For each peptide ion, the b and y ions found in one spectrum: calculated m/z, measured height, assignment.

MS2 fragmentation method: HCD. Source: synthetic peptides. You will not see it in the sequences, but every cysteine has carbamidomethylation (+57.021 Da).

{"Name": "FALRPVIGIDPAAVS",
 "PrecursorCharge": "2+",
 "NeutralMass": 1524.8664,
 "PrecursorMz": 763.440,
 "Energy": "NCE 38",
 "MZ": [205.118, 219.113, 332.197, 427.766, 444.245, 484.308, 488.298, 541.821, 590.348, 625.866, 684.419, 797.503, 854.525, 967.609, 1082.636, 1250.726, 1321.763],
 "i": [12.0, 9.0, 1.0, 8.0, 5.0, 4.0, 15.0, 15.0, 7.0, 1.0, 11.0, 15.0, 24.0, 19.0, 100.0, 4.0, 8.0],
 "ann": ["y2", "b2", "b3", "b8^2+", "y5", "b9^2+", "b4", "b10^2+", "b11^2+", "b12^2+", "b6", "b7", "b8", "b9", "b10", "b12", "b13"]}

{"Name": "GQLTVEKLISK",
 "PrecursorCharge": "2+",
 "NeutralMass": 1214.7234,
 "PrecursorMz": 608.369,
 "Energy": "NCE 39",
 "MZ": [147.113, 186.087, 234.145, 299.171, 347.229, 400.219, 408.763, 459.287, 460.313, 515.829, 588.408, 628.330, 717.451, 816.519, 869.509, 917.567, 1030.651],
 "i": [13.0, 100.0, 34.0, 10.0, 12.0, 5.0, 3.0, 5.0, 16.0, 3.0, 14.0, 2.0, 20.0, 17.0, 6.0, 22.0, 10.0],
 "ann": ["y1", "b2", "y2", "b3", "y3", "b4", "y7^2+", "y8^2+", "y4", "y9^2+", "y5", "b6", "y6", "y7", "b8", "y8", "y9"]}

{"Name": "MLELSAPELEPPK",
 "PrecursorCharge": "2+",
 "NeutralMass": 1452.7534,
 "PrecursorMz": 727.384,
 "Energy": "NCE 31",
 "MZ": [147.113, 244.166, 245.132, 341.218, 374.174, 405.224, 470.261, 487.258, 574.291, 583.345, 645.328, 712.388, 809.440, 880.477, 967.509, 1080.594, 1209.636, 1322.720],
 "i": [3.0, 11.0, 41.0, 100.0, 40.0, 6.0, 6.0, 4.0, 1.0, 4.0, 2.0, 2.0, 47.0, 17.0, 46.0, 22.0, 22.0, 2.0],
 "ann": ["y1", "y2", "b2", "y3", "b3", "y7^2+", "y4", "b4", "b5", "y5", "b6", "y6", "y7", "y8", "y9", "y10", "y11", "y12"]}

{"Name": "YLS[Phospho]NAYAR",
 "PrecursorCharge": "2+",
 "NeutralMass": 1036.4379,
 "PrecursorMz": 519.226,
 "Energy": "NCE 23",
 "MZ": [175.119, 246.156, 277.155, 409.219, 437.695, 444.153, 480.257, 558.196, 594.299, 629.233, 761.298, 874.382],
 "i": [8.0, 13.0, 47.0, 20.0, 12.0, 9.0, 14.0, 1.0, 20.0, 5.0, 100.0, 10.0],
 "ann": ["y1", "y2", "b2", "y3", "y7^2+", "b3", "y4", "b4", "y5", "b5", "y6", "y7"]}

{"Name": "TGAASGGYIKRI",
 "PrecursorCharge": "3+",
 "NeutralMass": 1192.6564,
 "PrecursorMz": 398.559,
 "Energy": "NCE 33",
 "MZ": [159.076, 230.114, 265.195, 288.203, 346.726, 375.237, 403.748, 416.298, 447.264, 482.782, 518.301, 529.382, 546.812, 692.445, 749.467, 806.488, 893.520, 964.557],
 "i": [93.0, 18.0, 3.0, 17.0, 11.0, 23.0, 51.0, 54.0, 100.0, 45.0, 11.0, 48.0, 13.0, 17.0, 25.0, 57.0, 56.0, 14.0],
 "ann": ["b2", "b3", "y4^2+", "y2", "y5^2+", "y6^2+", "y7^2+", "y3", "y8^2+", "y9^2+", "y10^2+", "y4", "y11^2+", "y5", "y6", "y7", "y8", "y9"]}

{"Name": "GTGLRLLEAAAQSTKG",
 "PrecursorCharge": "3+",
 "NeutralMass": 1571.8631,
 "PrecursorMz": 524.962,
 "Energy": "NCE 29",
 "MZ": [159.076, 204.134, 216.098, 260.640, 296.158, 299.687, 305.182, 331.677, 367.196, 392.214, 420.751, 456.269, 485.283, 491.788, 520.273, 527.306, 591.310, 598.367, 622.852, 662.347, 679.394, 685.375, 707.904, 711.451, 733.384, 840.494, 862.427, 911.531, 982.568, 1053.605],
 "i": [19.0, 17.0, 3.0, 6.0, 12.0, 2.0, 12.0, 7.0, 4.0, 40.0, 9.0, 22.0, 7.0, 14.0, 36.0, 4.0, 68.0, 12.0, 9.0, 46.0, 8.0, 3.0, 100.0, 23.0, 37.0, 37.0, 20.0, 29.0, 15.0, 7.0],
 "ann": ["b2", "y2", "b3", "y5^2+", "y6^2+", "b6^2+", "y3", "y7^2+", "y8^2+", "y4", "b8^2+", "b9^2+", "b5", "b10^2+", "y5", "b11^2+", "y6", "b6", "y12^2+", "y7", "y13^2+", "b14^2+", "y14^2+", "b7", "y8", "b8", "y9", "b9", "b10", "b11"]}